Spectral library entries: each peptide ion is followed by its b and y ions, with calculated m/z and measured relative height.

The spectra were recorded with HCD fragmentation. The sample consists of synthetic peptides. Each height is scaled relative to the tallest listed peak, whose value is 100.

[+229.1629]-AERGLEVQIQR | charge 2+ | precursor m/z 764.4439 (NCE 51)
1. 175.119=100.00% y1
2. 443.261=34.01% y7^2
3. 301.207=31.01% b1
4. 430.250=28.00% b2
5. 885.515=27.00% y7
6. 544.320=22.00% y4
7. 303.178=12.00% y2
8. 643.389=11.00% y5
9. 586.351=9.00% b3
10. 942.537=9.00% y8
11. 984.568=9.00% b7
12. 416.262=7.00% y3
13. 492.787=6.00% b7^2
14. 556.817=4.00% b8^2
15. 378.732=3.00% b5^2

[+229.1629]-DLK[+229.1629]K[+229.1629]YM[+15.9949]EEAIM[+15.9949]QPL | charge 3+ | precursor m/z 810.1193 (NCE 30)
1. 229.155=100.00% y2
2. 906.513=25.00% b9^2
3. 1036.572=22.00% b11^2
4. 963.055=20.00% b10^2
5. 1100.602=14.00% b12^2
6. 870.994=11.00% b8^2
7. 132.102=7.00% y1
8. 345.197=6.00% b1
9. 668.434=3.00% b5^2
10. 806.473=3.00% b7^2
11. 357.213=2.00% y3
12. 504.249=2.00% y4
13. 586.902=2.00% b4^2
14. 741.951=2.00% b6^2

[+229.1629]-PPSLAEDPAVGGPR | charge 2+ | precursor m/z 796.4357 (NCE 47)
1. 653.373=100.00% y7
2. 175.119=15.00% y1
3. 386.215=10.00% y4
4. 511.308=10.00% b3
5. 624.392=10.00% b4
6. 939.498=9.00% b7
7. 272.172=8.00% y2
8. 329.193=7.00% y3
9. 695.429=6.00% b5
10. 327.223=4.00% b1
11. 485.283=4.00% y5
12. 824.472=3.00% b6
13. 556.320=2.00% y6

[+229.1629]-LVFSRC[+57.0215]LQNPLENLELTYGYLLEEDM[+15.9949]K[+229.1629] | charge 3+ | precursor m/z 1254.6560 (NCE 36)
1. 1022.048=100.00% b15^2
2. 900.985=87.89% b13^2
3. 843.964=57.13% b12^2
4. 957.527=46.14% b14^2
5. 674.374=36.25% b9^2
6. 1078.590=34.06% b16^2
7. 1347.740=32.96% b9
8. 523.311=28.56% y2
9. 779.442=27.47% b11^2
10. 1009.507=26.37% y6
11. 343.254=25.27% b1
12. 376.276=23.07% y1
13. 896.423=21.97% y5
14. 1129.114=21.97% b17^2
15. 442.323=19.78% b2
16. 722.900=18.68% b10^2
17. 1342.676=18.68% y9
18. 767.381=16.48% y4
19. 638.338=15.38% y3
20. 1122.591=15.38% y7
21. 1239.157=15.38% b19^2
22. 617.352=9.89% b8^2
23. 1543.772=9.89% y23^2
24. 1505.740=7.69% y10
25. 589.391=6.59% b3
26. 1105.639=6.59% b7
27. 1285.655=6.59% y8
28. 1686.920=6.59% b12
29. 1557.877=5.49% b11
30. 1606.787=5.49% y11
31. 992.555=4.39% b6
32. 676.423=3.30% b4
33. 1210.646=3.30% b18^2
34. 1377.230=3.30% b21^2
35. 1719.871=3.30% y12
36. 496.781=2.20% b6^2

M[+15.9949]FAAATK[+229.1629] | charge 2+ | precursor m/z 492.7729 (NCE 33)
1. 619.398=100.00% y4
2. 295.111=74.02% b2
3. 548.361=72.02% y3
4. 690.435=72.02% y5
5. 366.148=71.00% b3
6. 477.323=54.00% y2
7. 376.276=29.00% y1
8. 437.185=10.00% b4
9. 837.503=5.00% y6

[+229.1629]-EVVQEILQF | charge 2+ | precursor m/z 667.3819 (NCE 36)
1. 814.451=100.00% b5
2. 557.350=31.01% b3
3. 927.535=30.00% b6
4. 685.408=29.00% b4
5. 458.281=17.00% b2
6. 359.213=6.00% b1
7. 1040.619=6.00% b7
8. 166.086=5.00% y1
9. 294.145=4.00% y2

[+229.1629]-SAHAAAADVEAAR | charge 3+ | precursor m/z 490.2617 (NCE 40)
1. 263.153=100.00% b3^2
2. 388.239=52.98% b2
3. 298.671=39.99% b4^2
4. 334.190=22.00% b5^2
5. 545.304=22.00% y5
6. 525.298=18.99% b3
7. 317.193=15.00% y3
8. 175.119=14.00% y1
9. 731.368=13.00% y7
10. 802.405=13.00% y8
11. 660.331=12.00% y6
12. 446.236=8.00% y4
13. 873.442=8.00% y9
14. 369.708=6.00% b6^2
15. 462.740=6.00% b8^2
16. 596.335=3.00% b4
17. 944.480=3.00% y10
18. 246.156=2.00% y2
19. 667.372=1.00% b5

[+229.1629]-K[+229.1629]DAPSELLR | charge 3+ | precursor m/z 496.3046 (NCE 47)
1. 351.731=100.00% b2^2
2. 175.119=79.00% y1
3. 387.250=28.00% b3^2
4. 785.452=28.00% y7
5. 479.292=22.00% b5^2
6. 401.287=18.01% y3
7. 530.330=15.00% y4
8. 543.813=15.00% b6^2
9. 435.776=11.00% b4^2
10. 714.414=10.00% y6
11. 617.362=9.00% y5
12. 288.203=8.00% y2
13. 294.218=8.00% b1^2
14. 702.455=7.00% b2
15. 900.479=4.00% y8
16. 773.492=3.00% b3
17. 587.428=2.00% b1
18. 1086.620=2.00% b6
19. 600.355=1.00% b7^2

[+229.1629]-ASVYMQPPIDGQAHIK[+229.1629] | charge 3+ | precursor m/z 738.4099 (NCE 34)
1. 652.880=100.00% y10^2
2. 909.470=68.99% b6
3. 650.371=66.02% b4
4. 376.276=54.00% y1
5. 781.412=41.99% b5
6. 489.360=40.99% y2
7. 626.419=30.00% y3
8. 487.308=29.00% b3
9. 441.772=25.00% y6^2
10. 313.713=24.00% y3^2
11. 604.353=18.01% y9^2
12. 697.456=18.01% y4
13. 882.536=16.00% y6
14. 782.429=14.00% y12^2
15. 349.232=11.00% y4^2
16. 499.285=11.00% y7^2
17. 997.563=11.00% y7
18. 1207.700=10.00% y9
19. 388.239=9.00% b2
20. 1304.752=9.00% y10
21. 301.207=7.00% b1
22. 862.935=3.00% b14^2
23. 1110.647=3.00% y8
24. 413.261=2.00% y5^2
25. 825.514=2.00% y5
26. 863.961=2.00% y13^2
27. 919.477=2.00% b15^2
28. 1331.687=2.00% b10
29. 555.827=1.00% y8^2